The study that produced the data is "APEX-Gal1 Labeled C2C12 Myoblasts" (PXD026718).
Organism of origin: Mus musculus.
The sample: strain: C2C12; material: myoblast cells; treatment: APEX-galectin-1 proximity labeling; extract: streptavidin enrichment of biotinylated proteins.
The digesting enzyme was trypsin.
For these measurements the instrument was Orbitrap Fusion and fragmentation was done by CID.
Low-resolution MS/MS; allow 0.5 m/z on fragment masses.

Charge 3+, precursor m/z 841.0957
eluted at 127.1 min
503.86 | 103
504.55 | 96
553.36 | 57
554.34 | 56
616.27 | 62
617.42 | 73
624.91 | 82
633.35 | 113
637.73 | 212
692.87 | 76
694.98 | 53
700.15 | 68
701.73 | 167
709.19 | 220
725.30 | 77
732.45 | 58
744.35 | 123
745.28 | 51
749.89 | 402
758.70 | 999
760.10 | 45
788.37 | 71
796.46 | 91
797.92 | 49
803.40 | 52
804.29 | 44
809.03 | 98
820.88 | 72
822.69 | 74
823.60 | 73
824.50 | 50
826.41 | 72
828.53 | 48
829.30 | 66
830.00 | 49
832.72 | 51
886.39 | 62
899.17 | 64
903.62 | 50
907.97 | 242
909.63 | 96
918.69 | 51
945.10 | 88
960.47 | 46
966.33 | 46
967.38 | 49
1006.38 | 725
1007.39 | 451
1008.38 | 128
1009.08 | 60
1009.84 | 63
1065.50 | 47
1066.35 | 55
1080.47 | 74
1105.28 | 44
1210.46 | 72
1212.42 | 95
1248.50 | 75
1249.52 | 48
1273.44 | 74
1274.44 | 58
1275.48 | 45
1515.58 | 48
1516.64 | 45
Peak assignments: y5 725.30; y6 +A 796.46; y7 +L 909.63; y8 +P 1006.38; y8²⁺ 503.86; y11 +PAV 1273.44; y11²⁺ 637.73; b5 744.35; b9 1248.50; b9²⁺ 624.91; b11²⁺ +PA 709.19; b12 +V 1515.58; b12²⁺ 758.70; b15²⁺ +PLA 899.17; b12-NH3²⁺ or b12-H2O²⁺ 749.89; b5 iso1 745.28; y8 iso1 1007.39; b9 iso1 1249.52; y11 iso1 1274.44
Top candidate: ALSK(+229.16)DQDFNPAVPLAENFC(+57.02)R (85%)
Mods: a TMT 6/10/11-plex tag on K4 and carbamidomethylation on C19
Chemical formula: C108[13C]4H174N29[15N]O34S
Calculated mass: 2520.2634 Da
Error: +0.7 ppm
Share of listed intensity explained: 56%
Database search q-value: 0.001
Protein's organism: Bos taurus
Order not shown by the fragments: A1-D5, Q6-N9, P10-A11, E16-R20